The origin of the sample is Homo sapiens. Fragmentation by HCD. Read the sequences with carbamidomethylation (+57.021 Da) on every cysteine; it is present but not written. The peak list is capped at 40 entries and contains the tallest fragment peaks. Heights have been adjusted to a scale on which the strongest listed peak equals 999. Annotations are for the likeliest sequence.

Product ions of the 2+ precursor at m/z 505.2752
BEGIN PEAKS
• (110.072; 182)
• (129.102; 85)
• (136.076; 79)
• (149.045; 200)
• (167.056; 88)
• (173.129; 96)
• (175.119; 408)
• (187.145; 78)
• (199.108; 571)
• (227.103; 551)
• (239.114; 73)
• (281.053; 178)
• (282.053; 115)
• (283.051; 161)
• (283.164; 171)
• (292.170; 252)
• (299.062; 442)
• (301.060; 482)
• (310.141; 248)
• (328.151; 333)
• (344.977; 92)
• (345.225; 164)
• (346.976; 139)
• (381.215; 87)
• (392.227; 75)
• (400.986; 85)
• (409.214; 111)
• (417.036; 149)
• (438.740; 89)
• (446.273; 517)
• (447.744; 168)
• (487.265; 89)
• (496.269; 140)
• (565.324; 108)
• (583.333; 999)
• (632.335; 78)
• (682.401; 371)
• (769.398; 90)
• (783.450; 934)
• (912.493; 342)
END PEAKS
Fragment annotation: [(110.072, "immonium H"), (175.119, "y1"), (199.108, "a2"), (227.103, "b2"), (239.114, "internal HT"), (283.164, "y5-H2O^2+"), (292.170, "y5^2+"), (310.141, "b3-H2O"), (328.151, "b3"), (345.225, "y3"), (392.227, "y7^2+"), (446.273, "y4"), (447.744, "y8-H2O^2+"), (496.269, "prec-H2O^2+"), (565.324, "y5-H2O"), (583.333, "y5"), (682.401, "y6"), (783.450, "y7"), (912.493, "y8")]
Ranking:
* PETVHTAVR | almost certain
Calculated monoisotopic mass: 1008.5352 Da | Mass error: +0.6 ppm | Bond coverage: 7 of 8 | Source protein: Transportin-3 (TNPO3, Q9Y5L0) | Measured neutral mass: 1008.536 Da